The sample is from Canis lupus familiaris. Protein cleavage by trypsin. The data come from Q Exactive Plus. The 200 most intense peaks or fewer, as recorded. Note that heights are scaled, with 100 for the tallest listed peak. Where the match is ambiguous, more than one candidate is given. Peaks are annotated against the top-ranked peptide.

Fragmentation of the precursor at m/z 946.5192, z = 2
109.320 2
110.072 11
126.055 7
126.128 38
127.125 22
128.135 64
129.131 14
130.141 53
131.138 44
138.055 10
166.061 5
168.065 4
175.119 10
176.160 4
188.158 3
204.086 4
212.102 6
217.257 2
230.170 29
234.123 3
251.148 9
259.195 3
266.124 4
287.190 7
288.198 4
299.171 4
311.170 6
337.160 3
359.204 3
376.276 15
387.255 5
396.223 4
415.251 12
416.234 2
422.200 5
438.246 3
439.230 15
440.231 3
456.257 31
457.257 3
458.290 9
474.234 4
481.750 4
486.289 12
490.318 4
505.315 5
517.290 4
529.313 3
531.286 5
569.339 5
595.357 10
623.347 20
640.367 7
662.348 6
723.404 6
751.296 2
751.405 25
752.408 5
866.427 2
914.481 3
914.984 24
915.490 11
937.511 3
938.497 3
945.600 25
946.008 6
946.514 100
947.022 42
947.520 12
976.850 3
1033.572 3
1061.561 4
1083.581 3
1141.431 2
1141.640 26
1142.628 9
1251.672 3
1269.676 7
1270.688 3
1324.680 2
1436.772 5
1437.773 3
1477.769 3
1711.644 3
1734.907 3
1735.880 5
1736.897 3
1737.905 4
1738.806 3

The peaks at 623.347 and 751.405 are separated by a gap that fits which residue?
Observed difference: 128.058. Matching residue: glutamine (Q). Residue mass: 128.059.

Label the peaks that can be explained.
imm. H 110.072
reporter ion 126.128
reporter ion 127.125
reporter ion 128.135
reporter ion 129.131
reporter ion 130.141
reporter ion 131.138
y1 175.119
int(PN) 212.102
tag ion 230.170
a1 259.195
int(HQ) 266.124
b1 287.190
int(PNV) 311.170
int(QAH) 337.160
y3 359.204
a2 387.255
b2 415.251
y7 2+ 416.234
y4-H2O 438.246
y4-NH3 439.230
y4-NH3 M+1 440.231
y4 456.257
y4 M+1 457.257
a3 458.290
int(PNVY) 474.234
b7 2+ 481.750
b3 486.289
b8 2+ 531.286
y5 569.339
b4 623.347
b10 2+ 662.348
a5 723.404
b5 751.405
b5 M+1 752.408
precursor-H2O 2+ 937.511
precursor 2+ 946.514
precursor 2+ M+1 947.022
precursor 2+ M+2 947.520
a8 1033.572
b8 1061.561
y10 1141.640
y11-H2O 1251.672
y11 1269.676
y11 M+1 1270.688
b11 1436.772
b11 M+1 1437.773
y13 1477.769

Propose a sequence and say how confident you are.
(+229.16)-GQAHQPNVYVLPPSR (confidence 0.99)